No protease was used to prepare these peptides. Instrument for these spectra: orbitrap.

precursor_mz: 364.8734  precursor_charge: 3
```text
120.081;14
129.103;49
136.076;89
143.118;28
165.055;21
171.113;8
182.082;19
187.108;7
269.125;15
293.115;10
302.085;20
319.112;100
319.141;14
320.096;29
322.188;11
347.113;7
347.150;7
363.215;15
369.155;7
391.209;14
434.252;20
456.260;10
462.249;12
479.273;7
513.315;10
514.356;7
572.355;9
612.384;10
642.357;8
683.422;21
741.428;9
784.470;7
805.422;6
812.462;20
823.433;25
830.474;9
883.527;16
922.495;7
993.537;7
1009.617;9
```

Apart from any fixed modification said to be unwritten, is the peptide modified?
No modifications to list.

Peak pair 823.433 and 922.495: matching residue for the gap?
Gap of 99.062 observed, consistent with residue mass 99.068 for valine (V).

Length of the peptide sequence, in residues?
Peptide length = 9 residues.

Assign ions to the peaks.
182.082 is y1, 823.433 is y6, 922.495 is y7, 993.537 is y8, 171.113 is b2, 293.115 is y2-H2O, 805.422 is y6-H2O, 143.118 is a2, 456.260 is int(AVER), 513.315 is int(ERVK), 136.076 is imm. Y

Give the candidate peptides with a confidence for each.
1) VAVERVKEY | 0.99

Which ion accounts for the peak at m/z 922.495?
The ion y7 accounts for m/z 922.495: the last 7 residues (VERVKEY), charge 1+.

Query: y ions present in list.
y1, y6, y7 and y8.

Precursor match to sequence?
Calculated m/z 364.8731 implies an error of +0.8 ppm.